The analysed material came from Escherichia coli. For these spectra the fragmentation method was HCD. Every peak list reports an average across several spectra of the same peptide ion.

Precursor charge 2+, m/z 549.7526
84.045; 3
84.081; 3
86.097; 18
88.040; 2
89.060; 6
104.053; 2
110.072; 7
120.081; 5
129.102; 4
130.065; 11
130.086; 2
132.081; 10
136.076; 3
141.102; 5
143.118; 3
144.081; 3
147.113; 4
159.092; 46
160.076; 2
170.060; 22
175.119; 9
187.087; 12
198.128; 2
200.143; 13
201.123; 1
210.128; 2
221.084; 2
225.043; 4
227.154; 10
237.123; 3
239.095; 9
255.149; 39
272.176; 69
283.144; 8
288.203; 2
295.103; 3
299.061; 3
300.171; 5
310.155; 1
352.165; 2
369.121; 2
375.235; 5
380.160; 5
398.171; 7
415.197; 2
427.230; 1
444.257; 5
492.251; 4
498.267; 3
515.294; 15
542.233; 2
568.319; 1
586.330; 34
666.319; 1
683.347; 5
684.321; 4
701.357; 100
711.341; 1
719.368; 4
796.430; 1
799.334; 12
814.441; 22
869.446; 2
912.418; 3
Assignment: WIDAAS[Phospho]SLR, probability 95%
Order not shown by the fragments: none
Assignments: y7-H3PO4 = 701.36, a2 = 272.18, immonium W = 159.09, y6-H3PO4 = 586.33, y8-H3PO4 = 814.44, immonium L/I = 86.10, y5-H3PO4 = 515.29, y7 = 799.33, y1 = 175.12, y3 = 375.24, b2 = 300.17, y4-H3PO4 = 444.26, y8 = 912.42, b3 = 415.20, y2 = 288.20, y4 = 542.23, immonium D = 88.04, internal SL = 201.12